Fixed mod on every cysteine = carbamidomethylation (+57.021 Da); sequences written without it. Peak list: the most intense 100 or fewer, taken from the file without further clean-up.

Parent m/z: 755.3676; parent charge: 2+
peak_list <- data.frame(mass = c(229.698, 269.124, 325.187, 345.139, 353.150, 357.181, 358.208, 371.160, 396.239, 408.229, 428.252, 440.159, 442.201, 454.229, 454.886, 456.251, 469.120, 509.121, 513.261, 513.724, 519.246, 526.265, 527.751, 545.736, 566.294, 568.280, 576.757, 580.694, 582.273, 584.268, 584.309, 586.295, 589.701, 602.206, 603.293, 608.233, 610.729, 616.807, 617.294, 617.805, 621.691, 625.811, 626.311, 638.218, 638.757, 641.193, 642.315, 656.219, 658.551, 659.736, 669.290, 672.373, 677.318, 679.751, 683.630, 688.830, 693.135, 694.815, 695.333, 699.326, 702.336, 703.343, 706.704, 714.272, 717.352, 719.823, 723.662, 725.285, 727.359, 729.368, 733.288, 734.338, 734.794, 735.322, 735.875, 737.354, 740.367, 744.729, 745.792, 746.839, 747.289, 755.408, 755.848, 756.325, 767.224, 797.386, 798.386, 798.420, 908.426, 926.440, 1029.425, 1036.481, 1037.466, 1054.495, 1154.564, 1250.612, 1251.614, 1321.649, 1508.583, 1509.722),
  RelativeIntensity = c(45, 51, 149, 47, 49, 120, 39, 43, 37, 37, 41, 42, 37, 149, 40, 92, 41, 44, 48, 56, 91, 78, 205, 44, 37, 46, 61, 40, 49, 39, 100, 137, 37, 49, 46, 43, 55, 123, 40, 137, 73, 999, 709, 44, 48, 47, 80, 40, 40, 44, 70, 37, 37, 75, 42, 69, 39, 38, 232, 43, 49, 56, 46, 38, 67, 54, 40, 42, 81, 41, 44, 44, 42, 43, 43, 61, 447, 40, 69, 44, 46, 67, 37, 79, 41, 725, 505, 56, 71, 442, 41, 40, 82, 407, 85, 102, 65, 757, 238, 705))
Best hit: STAPVQEGPGPEGQR
Conf.: firm, 99%
Next best: none found
Modified residues: none
Theoretical neutral mass: 1508.7219 Da
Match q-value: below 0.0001
Neutral mass: 1508.721 Da
Assigned peaks: 325.19: internal PVQ, 357.18: b4, 428.25: a5, 454.23: internal PVQE, 456.25: b5, 519.25: y10-NH3++, 527.75: y10++, 566.29: b6-H2O, 568.28: y5-H2O, 584.31: b6, 586.30: y5, 616.81: y12-H2O++, 617.29: y12-NH3++, 625.81: y12++, 626.31: y12++ isotope, 695.33: b7-H2O, 703.34: y14-NH3++, 740.37: y7, 797.39: y8, 798.39: y8 isotope, 908.43: y9-H2O, 926.44: y9, 1036.48: y10-H2O, 1037.47: y10-NH3, 1054.50: y10, 1250.61: y12, 1251.61: y12 isotope, 1321.65: y13

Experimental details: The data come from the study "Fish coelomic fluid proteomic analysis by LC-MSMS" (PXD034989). Digest: trypsin. Data were collected on timsTOF Pro.